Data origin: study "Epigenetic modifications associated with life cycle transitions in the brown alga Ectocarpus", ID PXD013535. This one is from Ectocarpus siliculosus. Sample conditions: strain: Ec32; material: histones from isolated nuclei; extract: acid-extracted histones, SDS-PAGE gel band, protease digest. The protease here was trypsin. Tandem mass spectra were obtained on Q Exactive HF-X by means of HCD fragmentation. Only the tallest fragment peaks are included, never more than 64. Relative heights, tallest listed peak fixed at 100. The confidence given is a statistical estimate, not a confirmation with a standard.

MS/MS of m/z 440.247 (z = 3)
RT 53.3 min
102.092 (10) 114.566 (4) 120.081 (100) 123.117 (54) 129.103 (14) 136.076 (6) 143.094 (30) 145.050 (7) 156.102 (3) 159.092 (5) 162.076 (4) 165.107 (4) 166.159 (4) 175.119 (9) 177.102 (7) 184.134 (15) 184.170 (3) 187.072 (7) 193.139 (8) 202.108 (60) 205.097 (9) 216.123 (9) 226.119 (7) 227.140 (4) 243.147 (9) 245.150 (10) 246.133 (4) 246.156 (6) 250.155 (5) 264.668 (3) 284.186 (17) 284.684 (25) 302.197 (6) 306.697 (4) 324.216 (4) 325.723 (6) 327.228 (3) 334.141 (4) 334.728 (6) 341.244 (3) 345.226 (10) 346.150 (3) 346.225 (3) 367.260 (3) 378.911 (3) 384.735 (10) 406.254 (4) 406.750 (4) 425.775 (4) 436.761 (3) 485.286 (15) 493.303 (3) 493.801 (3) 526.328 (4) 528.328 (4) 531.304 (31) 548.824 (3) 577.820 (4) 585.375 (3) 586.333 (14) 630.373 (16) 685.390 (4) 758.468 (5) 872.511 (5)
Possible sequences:
- FGELNKVWVAR (99%)
Modifications: none | Calculated monoisotopic mass: 1317.7194 Da | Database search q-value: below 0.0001 | Species: Ectocarpus siliculosus | Residues whose order the peaks leave open: none
Ion assignments: 120.081 (imm(F)), 159.092 (imm(W)), 175.119 (y1), 177.102 (a2), 205.097 (b2), 246.156 (y2), 334.141 (b3), 345.226 (y3), 436.761 (y7²⁺), 493.303 (y8²⁺), 493.801 (y8²⁺ iso1), 531.304 (y4), 577.820 (y10-NH3²⁺), 586.333 (y10²⁺), 630.373 (y5), 758.468 (y6), 872.511 (y7)